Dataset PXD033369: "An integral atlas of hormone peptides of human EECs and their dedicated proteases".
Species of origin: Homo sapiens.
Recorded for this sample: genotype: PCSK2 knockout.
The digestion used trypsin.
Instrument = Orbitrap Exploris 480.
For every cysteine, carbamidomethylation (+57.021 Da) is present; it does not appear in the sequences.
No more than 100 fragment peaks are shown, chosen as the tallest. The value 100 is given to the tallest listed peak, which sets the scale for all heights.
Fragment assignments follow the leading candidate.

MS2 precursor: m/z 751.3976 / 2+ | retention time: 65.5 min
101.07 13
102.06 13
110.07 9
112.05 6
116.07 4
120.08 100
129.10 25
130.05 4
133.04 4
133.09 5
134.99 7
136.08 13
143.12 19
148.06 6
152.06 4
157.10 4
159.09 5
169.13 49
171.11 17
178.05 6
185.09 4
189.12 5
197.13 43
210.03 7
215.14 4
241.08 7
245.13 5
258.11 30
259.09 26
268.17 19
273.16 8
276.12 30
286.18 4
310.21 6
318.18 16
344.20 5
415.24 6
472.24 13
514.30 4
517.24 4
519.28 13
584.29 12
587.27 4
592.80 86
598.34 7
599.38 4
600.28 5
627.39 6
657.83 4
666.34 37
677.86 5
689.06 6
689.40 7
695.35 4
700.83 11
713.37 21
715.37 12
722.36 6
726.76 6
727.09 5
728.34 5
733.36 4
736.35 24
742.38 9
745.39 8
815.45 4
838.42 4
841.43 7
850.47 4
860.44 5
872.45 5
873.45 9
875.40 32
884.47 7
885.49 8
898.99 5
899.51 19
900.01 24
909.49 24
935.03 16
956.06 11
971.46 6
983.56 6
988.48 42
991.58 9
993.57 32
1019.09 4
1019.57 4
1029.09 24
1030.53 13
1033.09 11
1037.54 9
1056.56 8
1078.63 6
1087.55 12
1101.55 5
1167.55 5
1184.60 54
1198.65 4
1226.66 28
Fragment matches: 101.07 [immonium Q] | 102.06 [immonium E] | 120.08 [immonium F] | 130.05 [y1-H2O] | 133.04 [immonium C(cam)] | 143.12 [a2] | 148.06 [y1] | 169.13 [internal PV-CO] | 171.11 [b2] | 197.13 [internal PV] | 245.13 [internal FP] | 258.11 [y2-H2O] | 259.09 [y2-NH3] | 276.12 [y2] | 310.21 [internal PVL] | 318.18 [b3] | 344.20 [internal FPV] | 415.24 [b4] | 472.24 [y4] | 514.30 [b5] | 517.24 [internal LCKD] | 584.29 [y10-NH3++] | 587.27 [y5] | 592.80 [y10++] | 598.34 [internal PVLCK] | 627.39 [b6] | 657.83 [y11-NH3++] | 666.34 [y11++] | 677.86 [b12++] | 713.37 [internal PVLCKD] | 715.37 [y6] | 875.40 [y7] | 971.46 [y8-NH3] | 988.48 [y8] | 1030.53 [b9] | 1087.55 [y9] | 1184.60 [y10] | 1226.66 [b11]
Matches:
1) GIFPVLCKDPVQE, very high
Modifications: only the fixed ones | Molecular formula: C68H108N16O20S | Calculated monoisotopic mass: 1500.7647 Da | Precursor error: +10.6 ppm | Bonds covered: 10 of 12 | Protein: Pyruvate kinase PKM (PKM, P14618) | Measured neutral mass: 1500.781 Da | Stretches of unproven order: G1-I2, P10-V11